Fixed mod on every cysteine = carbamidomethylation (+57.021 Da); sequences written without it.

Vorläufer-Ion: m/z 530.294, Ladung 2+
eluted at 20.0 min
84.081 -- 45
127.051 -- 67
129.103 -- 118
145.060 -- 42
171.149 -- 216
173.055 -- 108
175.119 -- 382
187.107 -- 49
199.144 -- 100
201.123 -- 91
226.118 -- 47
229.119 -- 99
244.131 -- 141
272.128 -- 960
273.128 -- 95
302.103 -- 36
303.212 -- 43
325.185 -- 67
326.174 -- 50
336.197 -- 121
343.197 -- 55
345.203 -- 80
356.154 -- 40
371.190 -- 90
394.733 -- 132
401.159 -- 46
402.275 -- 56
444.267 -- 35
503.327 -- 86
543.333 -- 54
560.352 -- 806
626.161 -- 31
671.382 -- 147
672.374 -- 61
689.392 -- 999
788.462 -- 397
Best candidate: GDVVEGTVKR, 99%
Theoretical neutral mass: 1058.5720 Da
Cleavages seen: 8 of 9
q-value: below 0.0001
Protein's organism: Streptococcus pneumoniae
Observed mass: 1058.573 Da
Peaks accounted for: y(6) = 689.392 | b(3) = 272.128 | y(5) = 560.352 | y(7) = 788.462 | y(1) = 175.119 | internal VV-28 = 171.149 | y(6)-18 = 671.382 | a(3) = 244.131 | y(7)^2+ = 394.733 | y(6)-18^2+ = 336.197 | b(2) = 173.055 | internal VV = 199.144 | internal VE = 229.119 | internal TV = 201.123 | b(4) = 371.190 | y(4) = 503.327 | y(6)^2+ = 345.203 | y(6)-17 = 672.374 | y(3) = 402.275 | a(4) = 343.197 | y(5)-17 = 543.333 | imm K-17 = 84.081 | y(2) = 303.212 | a(2) = 145.060 | y(8)^2+ = 444.267

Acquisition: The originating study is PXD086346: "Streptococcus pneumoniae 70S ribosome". Taxon: Streptococcus pneumoniae TIGR4. The sample: strain: TIGR4; material: purified 70S ribosome; extract: in-gel trypsin digest, three gel slices. Cleaved with trypsin. Note that the instrument was Q Exactive HF.